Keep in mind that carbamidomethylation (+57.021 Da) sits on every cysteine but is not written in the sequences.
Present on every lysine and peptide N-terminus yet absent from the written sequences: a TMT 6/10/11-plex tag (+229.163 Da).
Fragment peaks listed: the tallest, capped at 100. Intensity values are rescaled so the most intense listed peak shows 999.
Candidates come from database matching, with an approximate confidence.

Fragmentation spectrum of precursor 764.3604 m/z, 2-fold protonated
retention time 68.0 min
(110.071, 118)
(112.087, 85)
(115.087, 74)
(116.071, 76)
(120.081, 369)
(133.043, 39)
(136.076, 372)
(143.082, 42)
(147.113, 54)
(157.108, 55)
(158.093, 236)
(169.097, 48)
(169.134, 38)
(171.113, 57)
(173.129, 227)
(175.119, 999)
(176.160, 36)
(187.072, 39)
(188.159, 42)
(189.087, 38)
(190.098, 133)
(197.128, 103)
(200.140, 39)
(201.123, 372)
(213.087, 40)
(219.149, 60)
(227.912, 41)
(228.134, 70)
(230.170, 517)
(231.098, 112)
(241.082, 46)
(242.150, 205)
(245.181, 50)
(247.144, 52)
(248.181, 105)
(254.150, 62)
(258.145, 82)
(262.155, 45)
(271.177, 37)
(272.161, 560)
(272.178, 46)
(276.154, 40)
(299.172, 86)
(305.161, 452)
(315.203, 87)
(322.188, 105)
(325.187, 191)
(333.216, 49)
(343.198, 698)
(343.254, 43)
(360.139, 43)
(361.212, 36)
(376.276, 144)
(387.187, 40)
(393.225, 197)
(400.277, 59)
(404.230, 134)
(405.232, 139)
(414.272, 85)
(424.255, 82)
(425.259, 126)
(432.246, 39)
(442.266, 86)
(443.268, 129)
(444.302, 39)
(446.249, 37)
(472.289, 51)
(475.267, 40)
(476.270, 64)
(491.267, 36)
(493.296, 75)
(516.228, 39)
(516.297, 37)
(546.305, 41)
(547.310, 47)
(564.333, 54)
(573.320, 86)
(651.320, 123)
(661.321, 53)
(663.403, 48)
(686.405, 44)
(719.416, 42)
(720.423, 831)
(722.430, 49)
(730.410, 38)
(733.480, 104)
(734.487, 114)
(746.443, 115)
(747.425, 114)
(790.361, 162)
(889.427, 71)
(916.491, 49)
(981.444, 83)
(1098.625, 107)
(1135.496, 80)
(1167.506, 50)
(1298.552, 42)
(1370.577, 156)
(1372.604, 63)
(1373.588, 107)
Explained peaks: 175.119 -> y1 +R, 322.188 -> y2 +F, 393.225 -> y3 +A, 981.444 -> y8, 1167.506 -> y10 +AD, 361.212 -> b1 +M, 432.246 -> b2 +A, 661.321 -> b4 +DN, 790.361 -> b5 +E, 889.427 -> b6 +V, 1135.496 -> b8 +MD, 157.108 -> y1-H2O, 158.093 -> y1-NH3, 305.161 -> y2-NH3, 333.216 -> a1, 112.087 -> R-NH3 immonium, 120.081 -> F immonium, 230.170 -> intact tag
Peptide call: MADNEVMDAFR
ID confidence: confident
Theoretical neutral mass: 1526.7060 Da
Precursor mass error: +0.1 ppm
Explained intensity: 30%
Backbone bonds with an ion: 9 of 10
Neutral mass: 1526.706 Da
Stretches of unproven order: M7-D8

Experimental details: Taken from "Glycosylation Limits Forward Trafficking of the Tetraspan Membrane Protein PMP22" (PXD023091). The sample originates from Homo sapiens. Sample conditions: strain: HEK293; material: cell lysate; treatment: anti-myc co-immunoprecipitation (PMP22 bait); extract: anti-myc immunoprecipitate; method: TMT 6-plex, MudPIT LC-MS/MS. Cleaved with trypsin. Which fragmentation method? HCD.